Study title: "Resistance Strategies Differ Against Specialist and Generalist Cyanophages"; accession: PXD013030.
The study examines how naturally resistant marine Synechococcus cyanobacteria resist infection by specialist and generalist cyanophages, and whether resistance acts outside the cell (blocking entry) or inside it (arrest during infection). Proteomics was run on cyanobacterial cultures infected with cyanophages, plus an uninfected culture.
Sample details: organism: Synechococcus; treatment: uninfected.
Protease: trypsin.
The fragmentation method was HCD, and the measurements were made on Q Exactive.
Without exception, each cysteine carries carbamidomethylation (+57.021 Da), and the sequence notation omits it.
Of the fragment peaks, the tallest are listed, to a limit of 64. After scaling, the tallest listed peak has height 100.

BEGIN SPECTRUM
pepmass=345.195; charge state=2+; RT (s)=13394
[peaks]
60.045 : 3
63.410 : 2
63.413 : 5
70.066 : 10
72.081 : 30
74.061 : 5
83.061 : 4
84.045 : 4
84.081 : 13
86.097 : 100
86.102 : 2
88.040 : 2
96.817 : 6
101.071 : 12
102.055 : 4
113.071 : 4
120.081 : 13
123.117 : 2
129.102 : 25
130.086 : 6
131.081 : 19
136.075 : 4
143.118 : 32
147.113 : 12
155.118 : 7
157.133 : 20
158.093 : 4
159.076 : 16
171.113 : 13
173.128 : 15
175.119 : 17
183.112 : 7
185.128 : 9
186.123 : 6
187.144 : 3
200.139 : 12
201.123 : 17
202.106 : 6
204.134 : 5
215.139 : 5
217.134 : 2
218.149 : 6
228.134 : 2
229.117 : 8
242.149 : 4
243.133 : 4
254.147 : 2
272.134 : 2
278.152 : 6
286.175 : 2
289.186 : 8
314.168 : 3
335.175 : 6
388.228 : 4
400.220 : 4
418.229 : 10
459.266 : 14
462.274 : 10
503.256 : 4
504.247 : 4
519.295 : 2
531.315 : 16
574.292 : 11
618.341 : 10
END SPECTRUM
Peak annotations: 147.113 y1 | 218.149 y2 | 289.186 y3 | 418.229 y4 | 531.315 y5 | 618.341 y6 | 159.076 b2 | 129.102 y1-H2O | 130.086 y1-NH3 | 200.139 y2-H2O | 201.123 y2-NH3 | 400.220 y4-H2O | 254.147 b3-H2O | 131.081 a2 | 314.168 internal-LEA | 60.045 imm(S) | 84.045 imm(E-H2O) | 84.081 imm(K-NH3) | 86.097 imm(L/I) | 102.055 imm(E)
Top hit: ASLEAAK (high, 99%)
Matched intensity: 46% | Bonds covered: 6 of 6 | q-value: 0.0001 | Neutral mass: 688.375 Da